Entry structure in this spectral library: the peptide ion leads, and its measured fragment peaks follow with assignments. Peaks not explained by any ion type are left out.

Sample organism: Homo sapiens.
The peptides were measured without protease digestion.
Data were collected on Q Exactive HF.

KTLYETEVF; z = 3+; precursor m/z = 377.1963
84.045 / 3% = imm E-18
84.081 / 3% = imm K-17
86.097 / 5% = imm L/I
120.081 / 100% = imm F
136.076 / 4% = imm Y
166.086 / 57% = y1
318.173 / 3% = b5^2
607.341 / 5% = a5
635.339 / 8% = b5
736.384 / 4% = b6
847.415 / 26% = b7-18
865.428 / 17% = b7
Assignment confidence: 90%

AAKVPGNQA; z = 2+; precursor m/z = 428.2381
70.066 / 62% = imm P
72.082 / 54% = imm V
84.045 / 24% = imm Q-17
84.081 / 77% = imm K-17
87.056 / 19% = imm N
101.072 / 52% = imm Q
115.087 / 98% = a2
143.082 / 54% = b2
200.104 / 26% = y2-18
201.087 / 35% = y2-17
218.114 / 10% = y2
269.124 / 17% = internal-PGN
271.176 / 24% = b3
315.130 / 10% = y3-17
319.683 / 6% = b7^2
352.235 / 21% = b4-18
370.245 / 100% = b4
397.183 / 17% = internal-PGNQ
469.202 / 32% = y5-17
486.231 / 46% = y5
524.319 / 20% = b6
638.360 / 8% = b7
Assignment confidence: 99%

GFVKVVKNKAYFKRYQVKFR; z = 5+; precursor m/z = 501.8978
177.102 / 100% = a2
205.097 / 20% = b2
228.171 / 16% = internal-VK
243.145 / 4% = internal-KN
322.188 / 9% = y2
327.239 / 6% = internal-VKV
432.261 / 3% = b4
450.281 / 6% = y3
455.334 / 3% = internal-KVVK
531.329 / 11% = b5
545.316 / 3% = y12^3
583.327 / 6% = y13^3
630.396 / 6% = b6
636.371 / 3% = y9^2
659.050 / 4% = y15^3
1434.794 / 21% = y10
1505.833 / 24% = y11
1747.969 / 9% = y13
1876.064 / 19% = y14
2074.201 / 49% = y16
2202.295 / 16% = y17
2301.370 / 29% = y18
Assignment confidence: 99%

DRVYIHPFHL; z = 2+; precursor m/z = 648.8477
110.072 / 64% = imm H
120.081 / 4% = imm F
136.076 / 3% = imm Y
217.134 / 5% = internal-PF-28
235.119 / 1% = internal-HP
245.129 / 1% = internal-PF
251.151 / 11% = y2-18
255.109 / 4% = b2-17
257.140 / 2% = internal-FH-28
269.161 / 75% = y2
272.136 / 4% = b2
285.136 / 4% = internal-FH
343.210 / 2% = a3
371.205 / 2% = b3
382.188 / 10% = internal-HPF
416.229 / 7% = y3
495.272 / 4% = y4-18
513.283 / 30% = y4
534.267 / 2% = b4
756.415 / 18% = a6
767.387 / 3% = b6-17
784.411 / 100% = b6
881.464 / 6% = b7
1000.538 / 34% = a8
1011.505 / 3% = b8-17
1028.532 / 69% = b8
1137.597 / 19% = a9
1165.593 / 11% = b9
1181.659 / 6% = y9
1296.689 / 28% = p
Assignment confidence: 99%